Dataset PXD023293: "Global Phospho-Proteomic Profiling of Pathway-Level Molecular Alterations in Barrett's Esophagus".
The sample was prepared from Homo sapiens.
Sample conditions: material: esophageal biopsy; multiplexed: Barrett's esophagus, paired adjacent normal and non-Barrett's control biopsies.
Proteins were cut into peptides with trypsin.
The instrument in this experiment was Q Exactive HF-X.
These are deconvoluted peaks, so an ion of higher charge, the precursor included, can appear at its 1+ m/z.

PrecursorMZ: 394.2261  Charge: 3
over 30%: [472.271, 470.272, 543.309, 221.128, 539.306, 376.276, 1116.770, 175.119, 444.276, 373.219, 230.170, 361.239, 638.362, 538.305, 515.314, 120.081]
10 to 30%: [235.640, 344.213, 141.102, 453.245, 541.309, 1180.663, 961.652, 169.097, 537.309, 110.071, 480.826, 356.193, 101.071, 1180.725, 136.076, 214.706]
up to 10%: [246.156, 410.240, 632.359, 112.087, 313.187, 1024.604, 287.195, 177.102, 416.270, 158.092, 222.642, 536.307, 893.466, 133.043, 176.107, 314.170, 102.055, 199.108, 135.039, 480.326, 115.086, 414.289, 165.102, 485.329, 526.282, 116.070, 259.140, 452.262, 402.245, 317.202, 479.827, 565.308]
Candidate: [TMT6plex]-GGQAPAPPTR
Conf.: 99%
Precursor mass error: +0.1 ppm; Explained intensity: 57%; Backbone bonds with an ion: 8 of 9; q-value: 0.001; From protein: Scinderin (SCIN, Q9Y6U3); Position in protein: 502-511; Taxon: Homo sapiens; Measured neutral mass: 1179.656 Da
Fragment annotation: 472.271 b3, 470.272 y4, 543.309 b4, 175.119 y1, 444.276 a3, 373.219 y3, 230.170 cleaved tag, 638.362 y6, 515.314 a4, 235.640 y4^2, 344.213 b2, 141.102 int. AP-CO, 453.245 y4-NH3, 541.309 y5, 1180.663 precursor, 169.097 int. AP, 356.193 y3-NH3, 101.071 Q immonium, 112.087 R-NH3 immonium, 287.195 b1, 158.092 y1-NH3, 199.108 int. PT, 526.282 b4-NH3, 259.140 y2-NH3, 452.262 y4-H2O